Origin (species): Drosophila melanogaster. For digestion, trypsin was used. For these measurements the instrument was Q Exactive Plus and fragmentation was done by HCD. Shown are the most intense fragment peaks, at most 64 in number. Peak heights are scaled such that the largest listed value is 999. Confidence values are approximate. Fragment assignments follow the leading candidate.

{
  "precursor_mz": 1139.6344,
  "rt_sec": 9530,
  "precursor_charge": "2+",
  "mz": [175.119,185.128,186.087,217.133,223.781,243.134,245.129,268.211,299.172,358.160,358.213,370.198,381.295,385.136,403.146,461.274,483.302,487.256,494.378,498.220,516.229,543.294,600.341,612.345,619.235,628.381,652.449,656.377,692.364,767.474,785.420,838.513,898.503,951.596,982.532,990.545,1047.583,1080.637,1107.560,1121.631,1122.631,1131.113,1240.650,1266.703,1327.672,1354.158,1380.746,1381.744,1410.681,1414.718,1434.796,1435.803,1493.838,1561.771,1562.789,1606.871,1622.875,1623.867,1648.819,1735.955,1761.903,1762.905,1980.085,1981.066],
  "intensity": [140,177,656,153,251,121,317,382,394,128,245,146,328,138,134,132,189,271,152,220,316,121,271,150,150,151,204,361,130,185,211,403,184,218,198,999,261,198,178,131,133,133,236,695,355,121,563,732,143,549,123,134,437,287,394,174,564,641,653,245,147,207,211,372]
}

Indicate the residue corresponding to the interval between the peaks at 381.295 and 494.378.
The match is leucine or isoleucine (L/I): gap 113.083, residue mass 113.084.

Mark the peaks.
IA internal	185.13
b2	186.09
PF-28 internal	217.13
IE internal	243.13
PF internal	245.13
y2	268.21
b3	299.17
LPF internal	358.21
y3	381.30
PFIE internal	487.26
y4	494.38
b5	543.29
PFIEL internal	600.34
a6	628.38
y6	652.45
b6	656.38
y7	767.47
b7	785.42
y8	838.51
b8	898.50
y9	951.60
y18^2+	990.55
y10	1080.64
precursor-17^2+	1131.11
y12	1266.70
y13	1380.75
y13 13C	1381.74
y14	1493.84
y15	1622.88
y15 13C	1623.87
y16	1735.96
y18	1980.09

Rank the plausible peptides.
1. GQLPFIELNGEEIADSAIIIK(+8.01) - 0.90